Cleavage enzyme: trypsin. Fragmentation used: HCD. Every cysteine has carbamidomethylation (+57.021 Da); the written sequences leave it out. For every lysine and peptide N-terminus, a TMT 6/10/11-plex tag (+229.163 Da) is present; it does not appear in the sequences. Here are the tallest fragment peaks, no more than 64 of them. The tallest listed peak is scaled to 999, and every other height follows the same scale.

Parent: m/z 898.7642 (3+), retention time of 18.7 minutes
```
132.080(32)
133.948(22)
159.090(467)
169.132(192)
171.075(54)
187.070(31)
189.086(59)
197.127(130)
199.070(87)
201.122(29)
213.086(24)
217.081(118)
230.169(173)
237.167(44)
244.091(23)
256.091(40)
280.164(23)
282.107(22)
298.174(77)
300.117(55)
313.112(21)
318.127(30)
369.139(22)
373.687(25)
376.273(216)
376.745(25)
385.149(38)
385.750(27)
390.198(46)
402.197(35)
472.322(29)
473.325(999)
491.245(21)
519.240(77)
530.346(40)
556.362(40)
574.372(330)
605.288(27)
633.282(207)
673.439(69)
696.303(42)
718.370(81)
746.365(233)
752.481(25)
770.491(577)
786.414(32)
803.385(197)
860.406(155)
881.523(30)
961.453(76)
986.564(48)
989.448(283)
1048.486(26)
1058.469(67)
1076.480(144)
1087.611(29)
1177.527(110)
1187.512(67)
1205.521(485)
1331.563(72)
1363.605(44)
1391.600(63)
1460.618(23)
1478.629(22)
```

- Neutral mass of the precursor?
  2693.271 Da; that is (m/z − 1.00728) times 3.

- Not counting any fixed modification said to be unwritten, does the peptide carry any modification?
  Modifications to report: none.

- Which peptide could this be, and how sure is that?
  1. CENLGGESEWSETSEPVTPK, 99%

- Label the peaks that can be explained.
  {"y1 +K": 376.273, "y2 +P": 473.325, "y2^2": 237.167, "y3 +T": 574.372, "y4 +V": 673.439, "y5 +P": 770.491, "y5^2": 385.750, "y7 +SE": 986.564, "y8 +T": 1087.611, "b1 +C": 390.198, "b2 +E": 519.240, "b3 +N": 633.282, "b4 +L": 746.365, "b5 +G": 803.385, "b6 +G": 860.406, "b7 +E": 989.448, "b8 +S": 1076.480, "b9 +E": 1205.521, "b10 +W": 1391.600, "b11 +S": 1478.629, "y3-H2O": 556.362, "y5-H2O": 752.481, "y5-H2O^2": 376.745, "y6-H2O": 881.523, "b8-H2O": 1058.469, "b9-H2O": 1187.512, "b11-H2O": 1460.618, "a2": 491.245, "a3": 605.288, "a4": 718.370, "a7": 961.453, "a8": 1048.486, "a9": 1177.527, "a10": 1363.605, "PV-CO internal": 169.132, "TS-H2O internal": 171.075, "GE internal": 187.070, "TS internal": 189.086, "PV internal": 197.127, "ES-H2O internal": 199.070, "VT internal": 201.122, "ES internal": 217.081, "EN internal": 244.091, "PVT-H2O internal": 280.164, "PVT internal": 298.174, "SET-H2O internal": 300.117, "SET internal": 318.127, "Imm-W": 159.090, "intact tag": 230.169}